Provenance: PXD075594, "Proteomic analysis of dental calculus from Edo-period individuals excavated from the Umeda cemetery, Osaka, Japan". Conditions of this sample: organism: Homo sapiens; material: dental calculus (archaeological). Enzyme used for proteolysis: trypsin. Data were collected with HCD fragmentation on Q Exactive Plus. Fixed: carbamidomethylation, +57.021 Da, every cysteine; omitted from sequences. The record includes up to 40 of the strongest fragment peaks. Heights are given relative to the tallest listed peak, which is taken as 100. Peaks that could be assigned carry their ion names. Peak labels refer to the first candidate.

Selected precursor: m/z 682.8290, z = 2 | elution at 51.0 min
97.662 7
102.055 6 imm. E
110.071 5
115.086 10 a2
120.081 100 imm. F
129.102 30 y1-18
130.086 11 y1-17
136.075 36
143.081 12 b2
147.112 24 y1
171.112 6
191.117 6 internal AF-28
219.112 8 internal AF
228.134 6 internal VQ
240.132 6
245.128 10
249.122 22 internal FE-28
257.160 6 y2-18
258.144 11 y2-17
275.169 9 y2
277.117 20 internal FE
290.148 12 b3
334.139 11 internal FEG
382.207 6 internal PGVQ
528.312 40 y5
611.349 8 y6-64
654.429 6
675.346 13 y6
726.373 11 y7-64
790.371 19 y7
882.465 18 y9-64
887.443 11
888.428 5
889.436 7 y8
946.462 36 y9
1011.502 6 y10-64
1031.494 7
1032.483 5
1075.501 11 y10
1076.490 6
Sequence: AAFEGVDM[Oxidation]PGVQK
Assignment confidence: 99%
Lower-ranked matches: none
PTMs: oxidation on M8 | Molecular formula: C59H93N15O20S | Theoretical neutral mass: 1363.6442 Da | Precursor mass error: -0.6 ppm | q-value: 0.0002 | Precursor neutral mass: 1363.643 Da | Stretches of unproven order: P9-V11